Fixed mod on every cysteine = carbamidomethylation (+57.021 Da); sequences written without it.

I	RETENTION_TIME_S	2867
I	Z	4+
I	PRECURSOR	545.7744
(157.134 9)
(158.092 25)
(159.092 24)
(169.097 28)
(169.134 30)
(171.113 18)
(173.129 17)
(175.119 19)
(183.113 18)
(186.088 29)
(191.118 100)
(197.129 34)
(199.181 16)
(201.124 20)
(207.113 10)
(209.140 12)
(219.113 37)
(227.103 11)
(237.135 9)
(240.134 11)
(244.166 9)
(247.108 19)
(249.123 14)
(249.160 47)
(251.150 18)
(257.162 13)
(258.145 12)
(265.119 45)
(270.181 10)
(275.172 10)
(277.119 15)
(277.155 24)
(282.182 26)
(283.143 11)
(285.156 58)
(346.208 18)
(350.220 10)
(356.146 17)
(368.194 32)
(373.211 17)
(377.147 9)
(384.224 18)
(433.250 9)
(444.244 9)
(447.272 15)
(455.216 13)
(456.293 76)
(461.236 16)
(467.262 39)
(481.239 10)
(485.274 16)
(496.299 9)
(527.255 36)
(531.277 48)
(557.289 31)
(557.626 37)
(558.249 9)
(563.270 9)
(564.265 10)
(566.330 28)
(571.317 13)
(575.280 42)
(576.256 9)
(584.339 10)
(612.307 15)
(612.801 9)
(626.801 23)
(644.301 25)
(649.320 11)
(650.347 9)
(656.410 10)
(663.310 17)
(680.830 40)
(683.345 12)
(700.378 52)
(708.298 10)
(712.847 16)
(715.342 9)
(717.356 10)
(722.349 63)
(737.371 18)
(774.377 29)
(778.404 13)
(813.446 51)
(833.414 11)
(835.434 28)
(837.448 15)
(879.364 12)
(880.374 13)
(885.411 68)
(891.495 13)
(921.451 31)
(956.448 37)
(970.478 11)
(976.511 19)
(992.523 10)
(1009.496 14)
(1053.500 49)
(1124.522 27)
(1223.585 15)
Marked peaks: y3 2+ (173.129), y7 (837.448), y9 (1009.496), y10 (1124.522), y11 (1223.585), y12 2+ (680.830), y13 2+ (737.371), y15 2+ (835.434), y15 3+ (557.289), b2 (219.113), b12-H2O 2+ (663.310), a2 (191.118), y15 3+ M+1 (557.626)
Best candidate: AFEYPVIHVN(deam)GDHPEEVVK [0.95]
Chemical formula: C100H146N24O31 | Theoretical neutral mass: 2179.0586 Da | Backbone bonds with an ion: 9 of 18 | Measured neutral mass: 2179.068 Da | Residues whose order the peaks leave open: A1-F2, E3-Y4, P5-V6, G11-D12, H13-E16, V17-K19

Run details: Proteins were cut into peptides with trypsin. The technique used to fragment the peptides was HCD.